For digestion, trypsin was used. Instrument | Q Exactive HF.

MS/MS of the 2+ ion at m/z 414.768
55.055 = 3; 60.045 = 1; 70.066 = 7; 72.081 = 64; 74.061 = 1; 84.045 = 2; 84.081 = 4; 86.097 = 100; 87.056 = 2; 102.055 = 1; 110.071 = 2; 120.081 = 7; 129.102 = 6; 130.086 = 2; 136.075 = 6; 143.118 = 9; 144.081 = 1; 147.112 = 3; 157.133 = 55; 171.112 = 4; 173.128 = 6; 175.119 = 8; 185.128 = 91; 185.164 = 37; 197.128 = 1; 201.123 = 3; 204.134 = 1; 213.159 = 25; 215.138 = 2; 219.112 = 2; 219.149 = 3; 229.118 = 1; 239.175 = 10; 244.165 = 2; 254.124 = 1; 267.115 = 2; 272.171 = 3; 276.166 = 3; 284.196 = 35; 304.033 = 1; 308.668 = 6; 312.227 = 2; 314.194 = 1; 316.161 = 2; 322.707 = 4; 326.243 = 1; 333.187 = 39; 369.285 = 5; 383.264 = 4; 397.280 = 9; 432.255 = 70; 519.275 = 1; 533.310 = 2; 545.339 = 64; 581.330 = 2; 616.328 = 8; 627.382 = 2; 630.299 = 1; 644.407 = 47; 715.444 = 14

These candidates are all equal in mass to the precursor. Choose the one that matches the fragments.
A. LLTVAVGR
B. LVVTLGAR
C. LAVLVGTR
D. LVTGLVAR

Option C. Matched b and y ions: 2 for A, 4 for B, 11 for C and 3 for D.

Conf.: confident, 99%
Marked peaks:
  72.081 imm V
  74.061 imm T
  86.097 imm L/I
  143.118 int. AV-28
  157.133 a2
  171.112 int. AV
  175.119 y1
  185.128 b2
  185.164 int. VL-28
  213.159 int. VL
  276.166 y2
  284.196 b3
  312.227 int. VLV
  314.194 y6-17^2
  316.161 y3-17
  322.707 y6^2
  333.187 y3
  369.285 a4
  383.264 int. AVLV
  397.280 b4
  432.255 y4
  545.339 y5
  627.382 y6-17
  644.407 y6
  715.444 y7